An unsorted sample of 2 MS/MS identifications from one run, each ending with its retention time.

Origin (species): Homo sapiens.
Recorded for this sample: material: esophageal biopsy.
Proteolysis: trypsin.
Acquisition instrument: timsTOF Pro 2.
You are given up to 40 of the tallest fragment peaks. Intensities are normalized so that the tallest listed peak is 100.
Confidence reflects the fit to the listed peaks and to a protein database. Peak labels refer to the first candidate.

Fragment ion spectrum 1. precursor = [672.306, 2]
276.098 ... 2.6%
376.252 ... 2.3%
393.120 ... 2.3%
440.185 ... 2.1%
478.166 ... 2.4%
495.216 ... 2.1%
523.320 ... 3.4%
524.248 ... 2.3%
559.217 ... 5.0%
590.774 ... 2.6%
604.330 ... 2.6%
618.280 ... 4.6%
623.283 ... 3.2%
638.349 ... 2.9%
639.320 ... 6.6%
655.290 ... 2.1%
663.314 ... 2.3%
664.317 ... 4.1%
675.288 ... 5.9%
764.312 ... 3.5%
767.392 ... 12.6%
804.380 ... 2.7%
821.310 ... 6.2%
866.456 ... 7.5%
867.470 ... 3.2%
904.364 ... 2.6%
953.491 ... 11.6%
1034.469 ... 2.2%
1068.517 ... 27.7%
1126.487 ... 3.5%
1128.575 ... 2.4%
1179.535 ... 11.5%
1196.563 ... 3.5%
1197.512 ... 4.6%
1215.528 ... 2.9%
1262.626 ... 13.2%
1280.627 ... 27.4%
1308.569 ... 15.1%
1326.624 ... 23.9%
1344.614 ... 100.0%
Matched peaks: 276.098 = b2, 376.252 = y3, 478.166 = b4, 523.320 = y4, 559.217 = b5-H2O, 638.349 = y5, 663.314 = precursor-H2O^2, 767.392 = y6, 821.310 = b7, 866.456 = y7, 904.364 = b8-CH4SO, 953.491 = y8, 1068.517 = y9, 1179.535 = y10-NH3, 1196.563 = y10, 1197.512 = b10
Top candidate: M[Oxidation]QDSVEDFKTK
Assignment confidence: almost certain
Eluted at 24.6 min

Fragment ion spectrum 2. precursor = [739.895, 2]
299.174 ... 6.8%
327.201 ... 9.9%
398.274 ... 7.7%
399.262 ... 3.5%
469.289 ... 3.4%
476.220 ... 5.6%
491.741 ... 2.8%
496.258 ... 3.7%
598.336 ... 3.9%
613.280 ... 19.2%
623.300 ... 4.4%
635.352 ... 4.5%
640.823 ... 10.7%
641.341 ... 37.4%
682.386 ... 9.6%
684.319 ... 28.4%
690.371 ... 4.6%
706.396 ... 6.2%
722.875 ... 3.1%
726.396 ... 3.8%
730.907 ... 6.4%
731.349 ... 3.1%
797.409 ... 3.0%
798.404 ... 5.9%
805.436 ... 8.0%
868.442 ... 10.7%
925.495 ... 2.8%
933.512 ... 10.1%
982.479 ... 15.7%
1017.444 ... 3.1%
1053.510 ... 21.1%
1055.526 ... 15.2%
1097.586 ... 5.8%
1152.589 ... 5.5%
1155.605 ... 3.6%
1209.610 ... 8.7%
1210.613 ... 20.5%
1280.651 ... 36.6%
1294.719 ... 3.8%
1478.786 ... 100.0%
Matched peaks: 327.201 = b4, 476.220 = y3, 491.741 = y8^2, 613.280 = y4, 640.823 = y12^2, 682.386 = b8, 684.319 = y5, 690.371 = y13^2, 797.409 = y6, 868.442 = y7, 982.479 = y8, 1053.510 = y9, 1152.589 = y10, 1209.610 = y11, 1280.651 = y12, 1478.786 = precursor
Top candidate: VVAGVANALAHR[Deamidated]YH
Assignment confidence: highly likely
Eluted at 54.5 min